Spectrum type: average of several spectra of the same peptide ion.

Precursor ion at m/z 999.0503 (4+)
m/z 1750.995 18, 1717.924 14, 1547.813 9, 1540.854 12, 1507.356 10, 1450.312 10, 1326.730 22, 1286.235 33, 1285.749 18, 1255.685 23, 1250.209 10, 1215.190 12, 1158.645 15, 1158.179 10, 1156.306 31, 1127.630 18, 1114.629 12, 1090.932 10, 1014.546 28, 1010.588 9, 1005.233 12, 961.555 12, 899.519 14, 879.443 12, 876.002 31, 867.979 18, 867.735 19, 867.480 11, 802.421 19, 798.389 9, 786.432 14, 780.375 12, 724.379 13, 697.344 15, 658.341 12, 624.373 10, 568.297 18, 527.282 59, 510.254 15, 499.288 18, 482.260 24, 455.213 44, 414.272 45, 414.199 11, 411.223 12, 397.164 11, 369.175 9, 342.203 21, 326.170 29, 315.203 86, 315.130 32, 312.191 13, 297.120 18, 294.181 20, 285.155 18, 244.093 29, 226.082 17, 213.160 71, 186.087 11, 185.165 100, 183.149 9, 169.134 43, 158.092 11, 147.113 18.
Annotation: 147.113 y(1) +K, 315.203 y(3) +PA, 414.272 y(4) +V, 658.341 y(6) +ED, 786.432 y(7) +K, 899.519 y(8) +I, 1014.546 y(9) +D, 1127.630 y(10) +L, 1255.685 y(11) +Q, 1326.730 y(12) +A, 1540.854 y(14) +TL, 1750.995 y(16) +PI, 876.002 y(16) 2+, 1010.588 y(19) 2+ +VGL, 1114.629 y(21) 2+ +HA, 1250.209 y(24) 2+ +ALS, 1450.312 y(28) 2+, 1090.932 y(31) 3+ +EEI, 1156.306 y(33) 3+ +PV, 213.160 b(2) +VL, 342.203 b(3) +E, 527.282 b(5) +NA, 867.480 y(16)-NH3 2+, 510.254 b(5)-NH3, 185.165 a(2), 499.288 a(5), 158.092 internal NA-CO, 186.087 internal NA, 226.082 internal EN-H2O, 244.093 internal EN, 294.181 internal PIT-H2O, 297.120 internal ENA-H2O, 312.191 internal PIT, 315.130 internal ENA, 326.170 internal PVE, 455.213 internal PVEE, 568.297 internal PVEEI, 624.373 internal PITLAQ, 697.344 internal PVEEIE, 867.979 y(16)-NH3 2+ isotope
Suggested sequence: VLENAPVEEIETVAALSHAVGLPITLAQLDIKEDVPAK
P(correct): 99%
Modifications: none | Elemental formula: C179H298N44O58 | Theoretical neutral mass: 3992.1722 Da | Backbone bonds with an ion: 20 of 37 | Taxon: Escherichia coli | Order not shown by the fragments: V1-L2, N4-A5, P6-V7, E8-I10, E11-A14, A15-S17, H18-A19, V20-L22, P23-I24, T25-L26, E33-D34, P36-A37

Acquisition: Sample species: Escherichia coli. Fragmentation method: HCD.